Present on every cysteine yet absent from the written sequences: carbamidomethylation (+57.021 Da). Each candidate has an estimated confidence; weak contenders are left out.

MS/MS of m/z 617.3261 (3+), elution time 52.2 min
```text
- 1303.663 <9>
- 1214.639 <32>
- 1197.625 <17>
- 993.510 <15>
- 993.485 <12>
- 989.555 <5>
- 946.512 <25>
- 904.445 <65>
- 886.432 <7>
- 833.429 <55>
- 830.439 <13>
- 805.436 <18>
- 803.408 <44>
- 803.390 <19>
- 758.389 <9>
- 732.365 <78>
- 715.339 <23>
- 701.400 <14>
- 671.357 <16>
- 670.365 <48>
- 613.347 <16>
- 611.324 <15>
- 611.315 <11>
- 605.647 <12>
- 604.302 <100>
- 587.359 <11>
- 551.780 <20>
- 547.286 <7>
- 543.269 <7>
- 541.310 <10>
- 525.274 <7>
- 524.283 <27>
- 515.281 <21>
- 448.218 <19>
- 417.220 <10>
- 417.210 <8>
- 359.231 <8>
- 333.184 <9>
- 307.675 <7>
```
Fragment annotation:
* 333.184 = y3
* 417.220 = b8^2+
* 448.218 = y4
* 515.281 = b10-H2O^2+
* 524.283 = b10^2+
* 525.274 = b5-NH3
* 547.286 = y5
* 604.302 = y6
* 611.315 = precursor-H2O^3+
* 613.347 = b6
* 670.365 = b7
* 715.339 = y7-NH3
* 732.365 = y7
* 803.390 = y16-NH3^2+
* 803.408 = y8
* 805.436 = a8
* 833.429 = b8
* 886.432 = y9-H2O
* 904.445 = y9
* 946.512 = b9
* 1303.663 = b13
Plausible peptides:
1. RAQSVAGYLTAQGVDGTR: 0.99
PTMs: none
Mass error: +6.6 ppm
Explained intensity: 73%
Cleavages seen: 10 of 17
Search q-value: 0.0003
Stretches of unproven order: R1-A6, G16-R18

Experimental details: Cleaved with trypsin. Mass spectrometer: timsTOF HT.